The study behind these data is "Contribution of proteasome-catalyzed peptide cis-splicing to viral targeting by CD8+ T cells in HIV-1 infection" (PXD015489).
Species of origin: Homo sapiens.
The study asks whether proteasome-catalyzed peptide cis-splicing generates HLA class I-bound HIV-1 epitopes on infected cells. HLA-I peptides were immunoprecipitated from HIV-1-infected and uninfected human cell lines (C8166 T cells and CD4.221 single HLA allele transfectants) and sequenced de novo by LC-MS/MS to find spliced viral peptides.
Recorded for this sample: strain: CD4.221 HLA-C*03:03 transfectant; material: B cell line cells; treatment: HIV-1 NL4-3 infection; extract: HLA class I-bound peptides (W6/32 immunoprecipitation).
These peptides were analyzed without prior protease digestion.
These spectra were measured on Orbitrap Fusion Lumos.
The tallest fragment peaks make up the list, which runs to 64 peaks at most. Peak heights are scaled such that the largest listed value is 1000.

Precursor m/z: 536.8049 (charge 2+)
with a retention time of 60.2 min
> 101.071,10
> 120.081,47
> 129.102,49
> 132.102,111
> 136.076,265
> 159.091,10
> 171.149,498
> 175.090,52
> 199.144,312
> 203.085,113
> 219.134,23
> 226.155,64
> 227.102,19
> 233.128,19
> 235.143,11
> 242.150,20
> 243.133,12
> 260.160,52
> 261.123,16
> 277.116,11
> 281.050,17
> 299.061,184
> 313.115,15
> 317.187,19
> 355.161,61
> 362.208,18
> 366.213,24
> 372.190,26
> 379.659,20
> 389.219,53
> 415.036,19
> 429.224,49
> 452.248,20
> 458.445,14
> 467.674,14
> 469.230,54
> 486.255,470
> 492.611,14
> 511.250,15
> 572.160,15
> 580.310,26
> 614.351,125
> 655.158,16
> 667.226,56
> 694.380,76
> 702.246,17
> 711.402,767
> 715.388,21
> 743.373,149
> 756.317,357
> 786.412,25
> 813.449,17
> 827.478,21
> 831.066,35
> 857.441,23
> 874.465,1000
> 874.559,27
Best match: VVYPKPEQL
Estimated confidence: 99%
Mods: none
Mass error: -1.1 ppm
Share of listed intensity explained: 74%
Bond coverage: 6 of 8
Protein: Transmembrane protein 50B (TMEM50B, P56557)
Residues: 46-54
Residues the ladder does not order: P6-E7
Peak annotations: 101.071: imm(Q) | 132.102: y1 | 136.076: imm(Y) | 171.149: a2 | 199.144: b2 | 226.155: int(PK) | 227.102: int(PE) | 233.128: int(YP-CO) | 242.150: y2-H2O | 243.133: y2-NH3 | 260.160: y2 | 261.123: int(YP) | 355.161: int(PEQ) | 362.208: b3 | 389.219: int(YPK) | 429.224: y7-NH3(2+) | 452.248: int(PKPE) | 469.230: y4-NH3 | 486.255: y4 | 580.310: int(PKPEQ) | 614.351: y5 | 694.380: y6-NH3 | 711.402: y6 | 813.449: b7 | 857.441: y7-NH3 | 874.465: y7